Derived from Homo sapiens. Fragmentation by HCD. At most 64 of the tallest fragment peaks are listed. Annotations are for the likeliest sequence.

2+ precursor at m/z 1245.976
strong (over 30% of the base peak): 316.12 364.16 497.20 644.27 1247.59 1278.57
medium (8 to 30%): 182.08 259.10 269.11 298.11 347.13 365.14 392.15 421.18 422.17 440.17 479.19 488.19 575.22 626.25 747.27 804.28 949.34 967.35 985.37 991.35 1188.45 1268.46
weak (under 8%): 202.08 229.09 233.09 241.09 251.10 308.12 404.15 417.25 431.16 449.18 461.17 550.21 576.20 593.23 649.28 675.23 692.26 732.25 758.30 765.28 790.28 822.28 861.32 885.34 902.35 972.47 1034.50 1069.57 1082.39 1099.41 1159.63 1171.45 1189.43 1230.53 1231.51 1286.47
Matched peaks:
182.08: y(1)
202.08: internal SN
229.09: b(4)
241.09: internal GSN-H2O
251.10: y(2)-H2O
259.10: internal GSN
269.11: y(2)
308.12: y(3)-H2O
364.16: a(5)
365.14: y(4)-H2O
392.15: b(5)
421.18: a(6)
422.17: y(5)-H2O
431.16: b(6)-H2O
440.17: y(5)
449.18: b(6)
479.19: y(6)-H2O
488.19: b(7)-H2O
497.20: y(6)
575.22: b(8)-H2O
593.23: b(8)
626.25: y(7)-H2O
644.27: y(7)
747.27: b(10)-H2O
758.30: y(8)
765.28: b(10)
804.28: b(11)-H2O
885.34: y(10)-NH3
902.35: y(10)
967.35: b(12)-H2O
985.37: b(12)
1082.39: b(13)-NH3
1099.41: b(13)
1188.45: y(13)
1286.47: b(15)-NH3
Best hit: GGGGYGGSGDGYNGFGNDGSNFGGGGSY
Estimated confidence: almost certain
Other candidates: none found
Mods: none; Chemical formula: C104H135N31O42; Monoisotopic mass: 2489.9381 Da; Explained intensity: 58%; Neutral mass: 2489.937 Da; Order not fixed by the main ion series: G7-S8, G9-D10, G11-Y12, G14-F15, G16-D18, G19-S20